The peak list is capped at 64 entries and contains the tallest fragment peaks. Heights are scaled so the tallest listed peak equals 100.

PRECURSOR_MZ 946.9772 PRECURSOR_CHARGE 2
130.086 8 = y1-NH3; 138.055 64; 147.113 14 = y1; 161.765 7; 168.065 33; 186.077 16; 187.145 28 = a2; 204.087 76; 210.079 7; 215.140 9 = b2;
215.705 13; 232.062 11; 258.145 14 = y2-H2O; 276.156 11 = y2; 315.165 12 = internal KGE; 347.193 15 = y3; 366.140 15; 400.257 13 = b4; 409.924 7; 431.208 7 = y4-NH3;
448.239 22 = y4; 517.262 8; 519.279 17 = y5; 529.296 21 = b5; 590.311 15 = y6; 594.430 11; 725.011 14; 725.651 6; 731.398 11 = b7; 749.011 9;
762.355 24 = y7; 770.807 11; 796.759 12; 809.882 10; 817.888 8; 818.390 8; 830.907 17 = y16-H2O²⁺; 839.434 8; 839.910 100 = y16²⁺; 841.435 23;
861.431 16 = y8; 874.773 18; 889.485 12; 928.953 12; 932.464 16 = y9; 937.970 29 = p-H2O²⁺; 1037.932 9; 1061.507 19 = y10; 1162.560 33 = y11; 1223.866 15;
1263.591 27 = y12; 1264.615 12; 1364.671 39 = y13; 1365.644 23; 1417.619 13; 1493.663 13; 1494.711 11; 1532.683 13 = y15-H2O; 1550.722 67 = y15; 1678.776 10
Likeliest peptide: TLKGETTTEAVD(+57.02)AATAEK (fairly high)
PTMs: carbamidomethylation on D12
Elemental formula: C78H133N21O33
Monoisotopic mass: 1891.9375 Da
Protein match: Immunoglobulin G-binding protein G (spg, P06654)
Taxon: Streptococcus sp.
Neutral mass: 1891.940 Da
Residues whose order the peaks leave open: T1-L2

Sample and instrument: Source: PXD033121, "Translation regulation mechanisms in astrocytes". Species sampled: Mus musculus. Astrocyte polyribosome-associated proteins were identified by translating ribosome affinity purification (anti-GFP pull-down) from brains of BacTRAP mice expressing eGFP-tagged ribosomal protein L10a in astrocytes (Aldh1l1 promoter). Wild-type mouse brains processed the same way serve as negative controls; five biological replicates per genotype. Protease: trypsin. Fragment spectra were generated by HCD and measured on Q Exactive HF.